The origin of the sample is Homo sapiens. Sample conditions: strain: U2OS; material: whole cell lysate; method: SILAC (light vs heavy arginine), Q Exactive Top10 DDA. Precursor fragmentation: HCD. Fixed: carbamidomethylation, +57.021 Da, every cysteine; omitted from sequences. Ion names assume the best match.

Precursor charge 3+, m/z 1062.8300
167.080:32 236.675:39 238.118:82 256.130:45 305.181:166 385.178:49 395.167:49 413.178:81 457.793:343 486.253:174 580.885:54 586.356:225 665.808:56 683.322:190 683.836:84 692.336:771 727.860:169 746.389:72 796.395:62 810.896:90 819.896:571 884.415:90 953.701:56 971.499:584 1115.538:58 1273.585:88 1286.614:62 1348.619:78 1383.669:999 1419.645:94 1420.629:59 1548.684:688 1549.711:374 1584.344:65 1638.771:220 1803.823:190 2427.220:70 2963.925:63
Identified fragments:
305.181	y(3)
586.356	y(6)
746.389	y(7)
971.499	y(10)
486.253	y(10) 2+
1115.538	y(12)
1286.614	y(15)
1383.669	y(16)
692.336	y(16) 2+
727.860	y(17) 2+
1638.771	y(19)
819.896	y(19) 2+
884.415	y(20) 2+
683.322	b(7)
796.395	b(8)
1348.619	b(14)
1419.645	b(15)
1548.684	b(16)
1803.823	b(19)
683.836	y(16)-NH3 2+
810.896	y(19)-H2O 2+
1549.711	y(34)-NH3 2+
1273.585	b(13)-H2O
665.808	b(14)-H2O 2+
238.118	PSA-H2O internal
256.130	PSA internal
413.178	PGGGGS internal
Putative peptide: AATQSHSISSSSFGAEPSAPGGGGSPGACPALGTK, 90%
Modifications: only the fixed ones; Monoisotopic mass: 3185.4684 Da; Precursor error: -0.1 ppm; Cleavages seen: 13 of 34; Measured neutral mass: 3185.468 Da